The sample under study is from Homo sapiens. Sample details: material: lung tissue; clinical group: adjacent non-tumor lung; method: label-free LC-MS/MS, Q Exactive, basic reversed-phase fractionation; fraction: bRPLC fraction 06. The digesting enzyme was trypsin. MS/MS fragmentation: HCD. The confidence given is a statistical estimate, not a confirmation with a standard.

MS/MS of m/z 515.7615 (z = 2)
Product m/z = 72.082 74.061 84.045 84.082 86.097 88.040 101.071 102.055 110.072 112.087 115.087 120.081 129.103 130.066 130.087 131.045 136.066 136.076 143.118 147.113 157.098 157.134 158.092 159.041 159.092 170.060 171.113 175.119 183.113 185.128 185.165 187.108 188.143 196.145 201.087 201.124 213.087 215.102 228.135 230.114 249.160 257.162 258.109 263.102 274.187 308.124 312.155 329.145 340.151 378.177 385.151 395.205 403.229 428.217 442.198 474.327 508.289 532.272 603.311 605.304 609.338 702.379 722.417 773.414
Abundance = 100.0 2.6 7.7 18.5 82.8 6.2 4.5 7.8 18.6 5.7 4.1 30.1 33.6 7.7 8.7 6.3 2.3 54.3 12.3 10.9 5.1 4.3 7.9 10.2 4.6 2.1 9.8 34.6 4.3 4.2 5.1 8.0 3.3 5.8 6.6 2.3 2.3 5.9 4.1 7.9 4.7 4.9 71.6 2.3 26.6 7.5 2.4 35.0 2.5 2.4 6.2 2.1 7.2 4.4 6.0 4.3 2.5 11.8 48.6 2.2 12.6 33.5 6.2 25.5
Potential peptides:
1) (carb)-DVAVAEEVR | 0.99
PTMs: carbamylation on the N-terminus; Chemical formula: C42H71N13O17; Calculated monoisotopic mass: 1029.5091 Da; Precursor mass error: -0.6 ppm; Taxon: Homo sapiens; Residues the ladder does not order: none
Peak annotations: y1 at 175.12 | y2 at 274.19 | y3 at 403.23 | y4 at 532.27 | y5 at 603.31 | y6 at 702.38 | y7 at 773.41 | b1 at 159.04 | b2 at 258.11 | b3 at 329.15 | b4 at 428.22 | y1-17 at 158.09 | y2-17 at 257.16 | a1 at 131.05 | a2 at 230.11 | internal-VA-28 at 143.12 | internal-VA at 171.11 | internal-AE at 201.09 | imm(V) at 72.08 | imm(E-18) at 84.05 | imm(D) at 88.04 | imm(E) at 102.06 | imm(R-17) at 112.09